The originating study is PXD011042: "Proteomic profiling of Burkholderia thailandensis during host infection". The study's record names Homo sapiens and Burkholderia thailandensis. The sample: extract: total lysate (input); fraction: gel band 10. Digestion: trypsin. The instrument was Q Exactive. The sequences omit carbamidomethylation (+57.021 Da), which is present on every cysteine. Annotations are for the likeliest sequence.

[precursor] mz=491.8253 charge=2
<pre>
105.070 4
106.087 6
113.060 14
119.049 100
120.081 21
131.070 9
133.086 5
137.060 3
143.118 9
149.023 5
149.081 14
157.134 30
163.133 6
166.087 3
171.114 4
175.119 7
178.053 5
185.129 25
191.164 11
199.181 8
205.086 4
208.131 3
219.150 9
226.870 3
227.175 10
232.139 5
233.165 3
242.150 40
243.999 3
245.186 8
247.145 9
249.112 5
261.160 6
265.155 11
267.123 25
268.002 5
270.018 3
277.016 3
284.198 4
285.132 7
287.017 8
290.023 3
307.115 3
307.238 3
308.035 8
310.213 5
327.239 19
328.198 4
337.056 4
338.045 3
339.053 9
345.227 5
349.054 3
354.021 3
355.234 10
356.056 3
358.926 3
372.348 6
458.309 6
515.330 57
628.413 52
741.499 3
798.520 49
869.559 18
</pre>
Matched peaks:
175.119,y1+
232.139,y2+
345.227,y3+
458.309,y4+
515.330,y5+
628.413,y6+
741.499,y7+
798.520,y8+
869.559,y9+
185.129,b2+
242.150,b3+
355.234,b4+
328.198,y3-NH3+
157.134,a2+
327.239,a4+
143.118,GL-CO internal
171.114,GL internal
199.181,LL-CO internal
227.175,LL internal
284.198,GLL internal
Top candidate: LAGLLGLLGR - secure
PTMs: none; Chemical formula: C45H83N13O11; Calculated mass: 981.6335 Da; Mass error: +2.6 ppm; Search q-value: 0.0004; Protein's organism: Burkholderia thailandensis; Residues the ladder does not order: none